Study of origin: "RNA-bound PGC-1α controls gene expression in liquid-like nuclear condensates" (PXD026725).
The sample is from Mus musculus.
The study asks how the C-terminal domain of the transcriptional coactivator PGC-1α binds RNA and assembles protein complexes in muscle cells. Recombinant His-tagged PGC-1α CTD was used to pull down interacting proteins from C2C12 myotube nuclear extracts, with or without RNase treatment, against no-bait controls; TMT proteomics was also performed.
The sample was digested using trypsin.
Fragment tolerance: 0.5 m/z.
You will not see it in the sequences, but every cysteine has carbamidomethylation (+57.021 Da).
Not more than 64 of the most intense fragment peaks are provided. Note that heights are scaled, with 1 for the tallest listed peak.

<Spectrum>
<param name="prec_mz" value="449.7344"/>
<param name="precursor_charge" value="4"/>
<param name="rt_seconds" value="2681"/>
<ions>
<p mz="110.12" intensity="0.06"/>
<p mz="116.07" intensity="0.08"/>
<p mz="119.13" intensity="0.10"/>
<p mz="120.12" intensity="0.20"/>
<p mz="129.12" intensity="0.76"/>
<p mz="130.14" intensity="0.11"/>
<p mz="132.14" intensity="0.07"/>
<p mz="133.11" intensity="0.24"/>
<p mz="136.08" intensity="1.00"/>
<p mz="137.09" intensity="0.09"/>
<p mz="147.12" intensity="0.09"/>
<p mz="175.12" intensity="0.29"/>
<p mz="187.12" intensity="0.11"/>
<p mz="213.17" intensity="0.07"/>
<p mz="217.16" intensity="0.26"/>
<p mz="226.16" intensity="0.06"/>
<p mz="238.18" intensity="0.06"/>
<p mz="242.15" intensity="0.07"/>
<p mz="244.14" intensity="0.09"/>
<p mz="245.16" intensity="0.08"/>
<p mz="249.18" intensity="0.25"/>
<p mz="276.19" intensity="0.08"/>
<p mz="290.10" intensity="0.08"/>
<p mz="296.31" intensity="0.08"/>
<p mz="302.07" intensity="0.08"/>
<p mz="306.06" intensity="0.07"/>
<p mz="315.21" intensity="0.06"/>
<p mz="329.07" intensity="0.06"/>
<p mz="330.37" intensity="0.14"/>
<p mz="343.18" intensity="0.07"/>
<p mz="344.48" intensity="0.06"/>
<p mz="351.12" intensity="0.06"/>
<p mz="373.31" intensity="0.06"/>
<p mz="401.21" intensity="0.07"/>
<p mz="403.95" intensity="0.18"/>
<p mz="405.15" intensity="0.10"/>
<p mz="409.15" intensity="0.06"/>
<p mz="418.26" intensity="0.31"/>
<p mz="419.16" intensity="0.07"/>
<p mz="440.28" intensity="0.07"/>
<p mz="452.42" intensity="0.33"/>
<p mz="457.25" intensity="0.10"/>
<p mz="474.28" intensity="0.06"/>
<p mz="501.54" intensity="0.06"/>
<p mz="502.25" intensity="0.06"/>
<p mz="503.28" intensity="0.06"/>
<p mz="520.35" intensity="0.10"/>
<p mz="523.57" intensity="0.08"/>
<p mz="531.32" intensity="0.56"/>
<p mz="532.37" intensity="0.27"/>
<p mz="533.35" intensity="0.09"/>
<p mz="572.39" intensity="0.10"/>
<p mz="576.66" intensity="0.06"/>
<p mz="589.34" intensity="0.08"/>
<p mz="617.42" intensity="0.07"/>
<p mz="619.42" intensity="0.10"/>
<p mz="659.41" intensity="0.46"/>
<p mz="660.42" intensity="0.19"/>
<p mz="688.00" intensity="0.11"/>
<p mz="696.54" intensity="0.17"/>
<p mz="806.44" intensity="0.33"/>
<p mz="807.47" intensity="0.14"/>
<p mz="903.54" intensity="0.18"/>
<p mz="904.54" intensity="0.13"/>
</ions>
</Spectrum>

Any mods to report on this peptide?
No, none.

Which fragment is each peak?
120.12 Imm-F | 136.08 Imm-Y | 175.12 y1 | 249.18 a2 | 290.10 y2 | 330.37 y5++ | 401.21 y3-NH3 | 403.95 y6++ | 418.26 y3 | 419.16 y3 isotope | 452.42 y7++ | 502.25 b4-H2O | 520.35 b4 | 531.32 y4 | 589.34 y9++ | 619.42 b5 | 659.41 y5 | 660.42 y5 isotope | 696.54 y11++ | 806.44 y6 | 807.47 y6 isotope | 903.54 y7 | 904.54 y7 isotope

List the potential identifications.
1. YLKDVNCPFKIQDR [0.99]

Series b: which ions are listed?
b4 and b5.